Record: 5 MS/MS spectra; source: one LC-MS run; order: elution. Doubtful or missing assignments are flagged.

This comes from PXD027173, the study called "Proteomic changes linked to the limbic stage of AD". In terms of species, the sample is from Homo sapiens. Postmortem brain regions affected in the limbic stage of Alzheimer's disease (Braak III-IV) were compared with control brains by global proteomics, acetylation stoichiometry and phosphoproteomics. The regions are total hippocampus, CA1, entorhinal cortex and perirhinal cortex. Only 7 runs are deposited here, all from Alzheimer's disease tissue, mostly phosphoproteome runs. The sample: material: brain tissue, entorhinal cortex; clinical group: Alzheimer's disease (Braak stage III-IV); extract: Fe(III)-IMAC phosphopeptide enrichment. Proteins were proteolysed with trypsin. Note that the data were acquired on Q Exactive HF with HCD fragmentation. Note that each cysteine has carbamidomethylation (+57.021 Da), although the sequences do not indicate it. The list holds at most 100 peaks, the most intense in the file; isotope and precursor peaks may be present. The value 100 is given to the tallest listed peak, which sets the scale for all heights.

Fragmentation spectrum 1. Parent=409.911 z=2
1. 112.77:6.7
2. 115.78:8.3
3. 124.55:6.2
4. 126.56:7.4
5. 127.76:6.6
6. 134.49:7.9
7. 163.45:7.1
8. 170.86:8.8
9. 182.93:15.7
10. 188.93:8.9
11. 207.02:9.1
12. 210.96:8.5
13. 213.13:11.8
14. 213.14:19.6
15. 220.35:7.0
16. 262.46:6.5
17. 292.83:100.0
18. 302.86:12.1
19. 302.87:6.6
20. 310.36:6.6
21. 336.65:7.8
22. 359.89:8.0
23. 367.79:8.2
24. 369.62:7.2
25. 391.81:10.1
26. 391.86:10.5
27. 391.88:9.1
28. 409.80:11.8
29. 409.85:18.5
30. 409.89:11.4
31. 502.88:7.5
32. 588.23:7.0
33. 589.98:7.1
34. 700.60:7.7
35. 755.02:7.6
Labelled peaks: nothing assigned
ID: no confident match

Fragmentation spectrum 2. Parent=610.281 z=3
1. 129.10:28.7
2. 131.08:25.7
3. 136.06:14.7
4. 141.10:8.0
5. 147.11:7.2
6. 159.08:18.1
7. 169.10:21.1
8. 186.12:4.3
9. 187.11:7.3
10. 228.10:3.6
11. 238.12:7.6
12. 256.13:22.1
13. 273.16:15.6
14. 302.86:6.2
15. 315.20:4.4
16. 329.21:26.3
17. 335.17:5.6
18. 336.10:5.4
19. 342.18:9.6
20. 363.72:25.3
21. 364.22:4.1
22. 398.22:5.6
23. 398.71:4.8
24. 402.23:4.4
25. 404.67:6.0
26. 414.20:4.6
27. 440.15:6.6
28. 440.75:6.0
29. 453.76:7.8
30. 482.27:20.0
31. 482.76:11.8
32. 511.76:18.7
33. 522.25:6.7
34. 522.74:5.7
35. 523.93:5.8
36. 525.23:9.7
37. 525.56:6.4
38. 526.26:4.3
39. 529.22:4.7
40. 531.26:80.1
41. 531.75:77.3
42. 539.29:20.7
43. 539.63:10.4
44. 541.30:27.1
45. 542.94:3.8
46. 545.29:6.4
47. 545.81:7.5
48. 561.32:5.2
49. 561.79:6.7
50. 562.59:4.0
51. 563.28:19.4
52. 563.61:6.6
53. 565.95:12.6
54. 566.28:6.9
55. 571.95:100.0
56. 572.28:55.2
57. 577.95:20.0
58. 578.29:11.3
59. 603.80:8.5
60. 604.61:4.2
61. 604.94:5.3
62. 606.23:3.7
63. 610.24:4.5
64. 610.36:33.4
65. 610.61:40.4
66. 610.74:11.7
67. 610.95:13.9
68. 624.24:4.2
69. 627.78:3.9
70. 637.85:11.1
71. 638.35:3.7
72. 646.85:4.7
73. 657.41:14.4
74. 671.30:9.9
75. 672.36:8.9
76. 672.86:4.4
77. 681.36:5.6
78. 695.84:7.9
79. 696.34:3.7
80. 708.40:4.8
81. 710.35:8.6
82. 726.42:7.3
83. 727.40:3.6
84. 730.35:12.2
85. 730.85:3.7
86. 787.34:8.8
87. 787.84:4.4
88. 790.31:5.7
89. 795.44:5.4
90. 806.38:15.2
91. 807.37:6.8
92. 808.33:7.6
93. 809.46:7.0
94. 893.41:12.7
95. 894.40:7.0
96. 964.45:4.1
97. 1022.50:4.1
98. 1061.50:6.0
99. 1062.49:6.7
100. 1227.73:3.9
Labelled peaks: nothing assigned
ID: unknown

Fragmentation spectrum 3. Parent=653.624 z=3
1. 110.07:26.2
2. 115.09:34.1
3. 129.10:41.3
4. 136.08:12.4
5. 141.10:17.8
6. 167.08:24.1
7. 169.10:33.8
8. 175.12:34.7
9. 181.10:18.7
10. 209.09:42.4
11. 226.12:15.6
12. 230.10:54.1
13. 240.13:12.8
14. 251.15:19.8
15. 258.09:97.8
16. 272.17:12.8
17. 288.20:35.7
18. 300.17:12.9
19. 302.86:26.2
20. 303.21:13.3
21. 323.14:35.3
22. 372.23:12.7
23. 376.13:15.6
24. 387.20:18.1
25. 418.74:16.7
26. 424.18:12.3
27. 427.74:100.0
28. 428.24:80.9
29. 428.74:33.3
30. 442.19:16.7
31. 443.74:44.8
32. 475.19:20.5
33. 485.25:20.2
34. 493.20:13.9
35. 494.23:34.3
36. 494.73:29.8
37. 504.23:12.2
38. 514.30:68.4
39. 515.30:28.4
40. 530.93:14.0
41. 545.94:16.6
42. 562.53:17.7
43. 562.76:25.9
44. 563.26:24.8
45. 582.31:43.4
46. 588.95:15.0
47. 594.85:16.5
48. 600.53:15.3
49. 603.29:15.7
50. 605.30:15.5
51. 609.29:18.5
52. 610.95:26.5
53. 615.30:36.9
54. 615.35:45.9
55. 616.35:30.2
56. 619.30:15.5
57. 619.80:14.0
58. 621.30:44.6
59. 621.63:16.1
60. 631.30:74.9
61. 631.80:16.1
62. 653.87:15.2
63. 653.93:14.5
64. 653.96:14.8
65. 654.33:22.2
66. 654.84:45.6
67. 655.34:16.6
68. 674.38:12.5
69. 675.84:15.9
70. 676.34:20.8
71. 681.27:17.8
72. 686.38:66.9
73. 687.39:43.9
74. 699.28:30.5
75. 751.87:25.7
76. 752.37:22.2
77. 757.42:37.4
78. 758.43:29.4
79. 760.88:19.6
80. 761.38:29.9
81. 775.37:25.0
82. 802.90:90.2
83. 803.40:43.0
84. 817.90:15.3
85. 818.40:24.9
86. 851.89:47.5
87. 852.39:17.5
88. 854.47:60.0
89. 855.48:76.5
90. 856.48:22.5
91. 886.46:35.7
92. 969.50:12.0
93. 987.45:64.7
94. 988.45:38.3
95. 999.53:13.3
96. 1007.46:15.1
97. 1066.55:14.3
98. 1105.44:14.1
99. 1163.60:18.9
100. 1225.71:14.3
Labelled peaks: nothing assigned
ID: no reliable match

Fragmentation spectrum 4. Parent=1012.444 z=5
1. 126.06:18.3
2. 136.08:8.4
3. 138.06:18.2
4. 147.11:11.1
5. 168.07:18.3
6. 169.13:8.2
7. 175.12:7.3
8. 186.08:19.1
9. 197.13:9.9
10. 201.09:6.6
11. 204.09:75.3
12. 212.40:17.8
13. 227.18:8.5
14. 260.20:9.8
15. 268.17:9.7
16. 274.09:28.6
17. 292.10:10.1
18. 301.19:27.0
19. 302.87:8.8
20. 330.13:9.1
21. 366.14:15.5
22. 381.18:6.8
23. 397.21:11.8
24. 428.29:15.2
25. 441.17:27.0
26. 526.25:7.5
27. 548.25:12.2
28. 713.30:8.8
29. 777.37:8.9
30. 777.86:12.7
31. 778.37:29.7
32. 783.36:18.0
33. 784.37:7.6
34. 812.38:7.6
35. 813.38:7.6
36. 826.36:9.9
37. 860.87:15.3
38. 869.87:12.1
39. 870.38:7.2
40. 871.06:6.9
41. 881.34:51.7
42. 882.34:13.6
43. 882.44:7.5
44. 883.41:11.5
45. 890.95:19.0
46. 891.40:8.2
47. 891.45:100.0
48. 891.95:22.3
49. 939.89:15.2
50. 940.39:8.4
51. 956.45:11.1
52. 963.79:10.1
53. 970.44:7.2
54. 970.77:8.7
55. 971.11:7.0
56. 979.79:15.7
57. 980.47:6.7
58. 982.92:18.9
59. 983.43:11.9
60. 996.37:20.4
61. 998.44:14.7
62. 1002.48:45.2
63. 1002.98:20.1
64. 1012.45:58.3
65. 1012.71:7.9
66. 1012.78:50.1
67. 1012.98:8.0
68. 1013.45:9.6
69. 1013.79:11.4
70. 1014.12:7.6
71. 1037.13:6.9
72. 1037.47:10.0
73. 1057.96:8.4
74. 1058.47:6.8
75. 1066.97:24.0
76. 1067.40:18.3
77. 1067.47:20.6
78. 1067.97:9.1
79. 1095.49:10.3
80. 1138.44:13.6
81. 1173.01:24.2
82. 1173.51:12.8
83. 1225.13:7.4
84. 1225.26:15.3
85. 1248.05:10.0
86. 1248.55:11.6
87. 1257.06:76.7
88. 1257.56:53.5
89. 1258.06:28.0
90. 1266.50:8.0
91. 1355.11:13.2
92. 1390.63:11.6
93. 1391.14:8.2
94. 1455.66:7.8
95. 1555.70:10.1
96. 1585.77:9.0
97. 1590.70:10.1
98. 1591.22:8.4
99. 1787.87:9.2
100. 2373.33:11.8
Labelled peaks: nothing assigned
ID: unidentified

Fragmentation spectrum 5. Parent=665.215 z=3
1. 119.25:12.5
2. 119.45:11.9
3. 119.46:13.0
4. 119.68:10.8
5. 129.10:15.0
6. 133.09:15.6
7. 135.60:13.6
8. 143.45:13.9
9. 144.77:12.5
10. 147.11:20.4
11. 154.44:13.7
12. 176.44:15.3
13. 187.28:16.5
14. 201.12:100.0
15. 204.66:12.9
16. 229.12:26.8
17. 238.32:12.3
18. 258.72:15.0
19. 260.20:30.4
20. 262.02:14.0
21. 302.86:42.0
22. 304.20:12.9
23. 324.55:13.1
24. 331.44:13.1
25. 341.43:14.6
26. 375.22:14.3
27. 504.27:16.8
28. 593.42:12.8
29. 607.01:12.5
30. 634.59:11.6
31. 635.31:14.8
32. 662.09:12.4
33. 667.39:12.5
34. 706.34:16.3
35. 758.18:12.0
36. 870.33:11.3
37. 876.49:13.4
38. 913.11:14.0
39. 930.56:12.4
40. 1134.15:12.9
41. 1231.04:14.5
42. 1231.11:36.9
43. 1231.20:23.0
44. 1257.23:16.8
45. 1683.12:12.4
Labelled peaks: nothing assigned
ID: no reliable match